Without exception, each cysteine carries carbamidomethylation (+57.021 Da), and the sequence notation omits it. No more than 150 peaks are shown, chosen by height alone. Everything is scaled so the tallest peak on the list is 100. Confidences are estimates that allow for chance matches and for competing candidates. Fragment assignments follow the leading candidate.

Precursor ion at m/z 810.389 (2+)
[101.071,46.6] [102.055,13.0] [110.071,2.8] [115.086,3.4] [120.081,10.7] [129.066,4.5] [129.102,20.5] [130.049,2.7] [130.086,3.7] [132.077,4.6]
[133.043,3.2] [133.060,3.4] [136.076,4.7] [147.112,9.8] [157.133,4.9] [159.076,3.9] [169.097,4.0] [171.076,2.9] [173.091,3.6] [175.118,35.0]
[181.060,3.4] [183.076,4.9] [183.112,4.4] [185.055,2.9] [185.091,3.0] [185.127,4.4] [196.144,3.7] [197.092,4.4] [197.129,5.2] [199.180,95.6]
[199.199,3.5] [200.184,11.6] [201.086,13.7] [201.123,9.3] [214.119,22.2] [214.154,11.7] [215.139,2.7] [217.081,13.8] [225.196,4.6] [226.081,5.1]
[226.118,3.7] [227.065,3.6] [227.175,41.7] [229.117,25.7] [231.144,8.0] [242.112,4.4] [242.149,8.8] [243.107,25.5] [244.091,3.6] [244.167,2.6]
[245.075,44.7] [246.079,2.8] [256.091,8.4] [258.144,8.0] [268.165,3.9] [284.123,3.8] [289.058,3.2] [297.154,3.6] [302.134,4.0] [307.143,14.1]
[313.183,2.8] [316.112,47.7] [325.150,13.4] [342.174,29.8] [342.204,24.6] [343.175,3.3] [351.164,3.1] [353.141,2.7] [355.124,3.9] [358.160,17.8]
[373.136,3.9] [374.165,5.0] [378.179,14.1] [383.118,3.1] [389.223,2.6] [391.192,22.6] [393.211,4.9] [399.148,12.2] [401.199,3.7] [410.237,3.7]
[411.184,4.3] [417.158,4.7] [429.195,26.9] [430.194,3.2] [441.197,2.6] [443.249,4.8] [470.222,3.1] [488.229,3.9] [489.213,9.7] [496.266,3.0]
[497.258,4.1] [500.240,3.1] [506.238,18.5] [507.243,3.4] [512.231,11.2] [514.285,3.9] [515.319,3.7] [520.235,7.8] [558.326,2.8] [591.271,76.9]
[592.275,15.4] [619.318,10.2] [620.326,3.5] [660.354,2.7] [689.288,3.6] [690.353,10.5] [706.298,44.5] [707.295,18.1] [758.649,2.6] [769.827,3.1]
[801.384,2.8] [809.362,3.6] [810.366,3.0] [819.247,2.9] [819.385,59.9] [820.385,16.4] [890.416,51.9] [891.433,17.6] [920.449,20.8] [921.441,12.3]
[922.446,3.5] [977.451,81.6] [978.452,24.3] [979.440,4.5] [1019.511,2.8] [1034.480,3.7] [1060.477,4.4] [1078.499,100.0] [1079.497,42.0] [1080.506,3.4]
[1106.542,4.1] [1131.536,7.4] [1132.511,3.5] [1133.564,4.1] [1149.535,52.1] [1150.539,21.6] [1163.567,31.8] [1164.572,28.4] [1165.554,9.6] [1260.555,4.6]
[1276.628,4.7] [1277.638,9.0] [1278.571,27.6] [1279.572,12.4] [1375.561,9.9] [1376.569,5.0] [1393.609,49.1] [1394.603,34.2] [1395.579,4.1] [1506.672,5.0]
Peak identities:
1078.499	y10
199.180	a2
977.451	y9
591.271	y5
819.385	y7
1149.535	y11
890.416	y8
1393.609	y13
316.112	int. DEA
245.075	int. DE
706.298	y6
1079.497	y10 iso1
227.175	b2
175.118	y1
1394.603	y13 iso1
1278.571	y12
429.195	int. LDEA
229.117	int. LD
342.204	b3
978.452	y9 iso1
391.192	y3
1150.539	y11 iso1
707.295	y6 iso1
358.160	int. LDE
820.385	y7 iso1
592.275	y5 iso1
217.081	int. ES
201.086	int. EA
102.055	imm E
1279.572	y12 iso1
200.184	a2 iso1
201.123	int. LD-CO
520.235	y4
374.165	y3-NH3
157.133	int. AL-CO
183.076	int. EA-H2O
417.158	int. DEAT
1260.555	y12-H2O
1060.477	y10-H2O
185.127	int. AL
302.134	int. EAT
159.076	int. SA
284.123	int. EAT-H2O
227.065	int. DE-H2O
173.091	int. AT
1132.511	y11-NH3
1080.506	y10 iso2
430.194	int. LDEA iso1
246.079	int. DE iso1
Shortlist:
* ILDEATSALDAESER: 99%
Chemical formula: C66H110N18O29
Calculated mass: 1618.7686 Da
Share of listed intensity explained: 63%
Taxon: Homo sapiens
Precursor neutral mass: 1618.763 Da
Order not fixed by the main ion series: S13-E14

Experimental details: The biological source of the sample is Homo sapiens. The sample: run type: fraction series; material: post-mortem brain tissue; clinical group: dementia; fraction: ERLIC fraction 14. Frag. method: HCD.